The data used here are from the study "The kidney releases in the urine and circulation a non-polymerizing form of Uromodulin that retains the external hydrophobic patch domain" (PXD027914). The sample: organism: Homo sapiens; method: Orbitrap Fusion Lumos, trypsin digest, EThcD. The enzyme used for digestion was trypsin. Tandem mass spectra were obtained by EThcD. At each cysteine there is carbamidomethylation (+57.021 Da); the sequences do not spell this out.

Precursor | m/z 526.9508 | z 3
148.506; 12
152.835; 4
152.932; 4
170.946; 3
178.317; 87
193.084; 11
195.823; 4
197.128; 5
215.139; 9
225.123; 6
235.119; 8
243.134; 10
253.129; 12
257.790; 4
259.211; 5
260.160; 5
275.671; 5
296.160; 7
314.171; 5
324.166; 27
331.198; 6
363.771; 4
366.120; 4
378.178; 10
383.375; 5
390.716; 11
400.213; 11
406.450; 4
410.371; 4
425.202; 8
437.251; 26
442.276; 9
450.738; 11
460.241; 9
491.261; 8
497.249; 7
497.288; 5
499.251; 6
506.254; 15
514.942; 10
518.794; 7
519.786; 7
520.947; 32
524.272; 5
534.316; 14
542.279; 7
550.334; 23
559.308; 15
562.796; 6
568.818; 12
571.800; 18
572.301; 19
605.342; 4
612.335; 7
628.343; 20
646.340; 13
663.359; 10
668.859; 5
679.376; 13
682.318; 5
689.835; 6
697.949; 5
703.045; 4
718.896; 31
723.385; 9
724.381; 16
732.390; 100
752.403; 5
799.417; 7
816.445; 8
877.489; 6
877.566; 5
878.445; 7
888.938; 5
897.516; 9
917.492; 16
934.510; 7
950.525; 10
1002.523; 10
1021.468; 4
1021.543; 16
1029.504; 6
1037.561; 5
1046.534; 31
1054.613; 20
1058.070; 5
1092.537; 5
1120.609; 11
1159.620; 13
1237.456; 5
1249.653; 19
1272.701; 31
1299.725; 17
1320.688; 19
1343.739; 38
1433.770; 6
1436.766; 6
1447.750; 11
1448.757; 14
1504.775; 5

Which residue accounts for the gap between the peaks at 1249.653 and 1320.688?
The distance between the peaks is 71.035, which fits the residue mass of alanine (A), 71.037.

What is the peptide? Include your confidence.
EIAEVSGLTELLAHP
Confidence: 99%

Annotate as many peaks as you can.
- b14++, 732.390
- c13, 1343.739
- precursor-H2O+++, 520.947
- c12, 1272.701
- c10, 1046.534
- y3, 324.166
- y4, 437.251
- y5, 550.334
- z13, 1320.688
- z12, 1249.653
- c9, 917.492
- z10, 1021.543
- c5, 559.308
- z5, 534.316
- c6, 646.340
- c11, 1159.620
- y6, 679.376
- y2, 253.129
- y11++, 568.818
- z11, 1120.609
- y7++, 390.716
- y9, 950.525
- z6, 663.359
- b2, 243.134
- b14-H2O++, 723.385
- c4, 460.241
- a2, 215.139
- b4-H2O, 425.202
- y2-H2O, 235.119
- c8, 816.445
- b8, 799.417
- b3-H2O, 296.160
- z9, 934.510
- b5, 542.279
- b10, 1029.504
- z14, 1433.770
- c3, 331.198
- z8, 877.489
- b2-H2O, 225.123
- c2, 260.160
- y10, 1037.561
- b5-H2O, 524.272
- y13++, 668.859
- y5++, 275.671
- b3, 314.171